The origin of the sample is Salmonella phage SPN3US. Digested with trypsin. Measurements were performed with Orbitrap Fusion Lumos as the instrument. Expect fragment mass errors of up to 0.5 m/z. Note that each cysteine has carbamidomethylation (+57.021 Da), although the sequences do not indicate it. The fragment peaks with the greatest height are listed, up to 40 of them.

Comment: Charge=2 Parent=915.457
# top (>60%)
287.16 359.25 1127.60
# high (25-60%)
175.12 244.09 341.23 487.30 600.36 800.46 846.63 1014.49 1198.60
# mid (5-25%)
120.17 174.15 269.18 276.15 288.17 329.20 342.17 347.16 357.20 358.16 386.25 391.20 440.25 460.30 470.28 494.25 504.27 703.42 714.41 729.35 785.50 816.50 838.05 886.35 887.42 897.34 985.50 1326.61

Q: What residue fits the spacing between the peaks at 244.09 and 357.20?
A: The observed gap, 113.11, agrees with the residue mass of leucine or isoleucine (L/I), 113.08.

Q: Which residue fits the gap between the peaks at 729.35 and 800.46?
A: The observed gap, 71.11, agrees with the residue mass of alanine (A), 71.04.

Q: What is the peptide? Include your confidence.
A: GADLM(ox)QALVDAELQPSR, 99%

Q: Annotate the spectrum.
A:
y1 +R	175.12
y3 +PS	359.25
y4 +Q	487.30
y5 +L	600.36
y6 +E	729.35
y7 +A	800.46
y9 +VD	1014.49
y10 +L	1127.60
y11 +A	1198.60
b3 +GAD	244.09
b4 +L	357.20
b5 +M(ox)	504.27
b7 +QA	703.42
b8 +L	816.50
y3-H2O	341.23
y4-NH3	470.28
a4	329.20
b13-NH3 or y12	1326.61

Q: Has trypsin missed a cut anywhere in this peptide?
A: Zero.

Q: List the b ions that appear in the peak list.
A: b3, b4, b5, b7 and b8.

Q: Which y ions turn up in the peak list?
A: y1, y3, y4, y5, y6, y7, y9, y10 and y11.

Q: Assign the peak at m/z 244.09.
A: m/z 244.09 is labelled b3, which refers to the first 3 residues (GAD), charge 1+.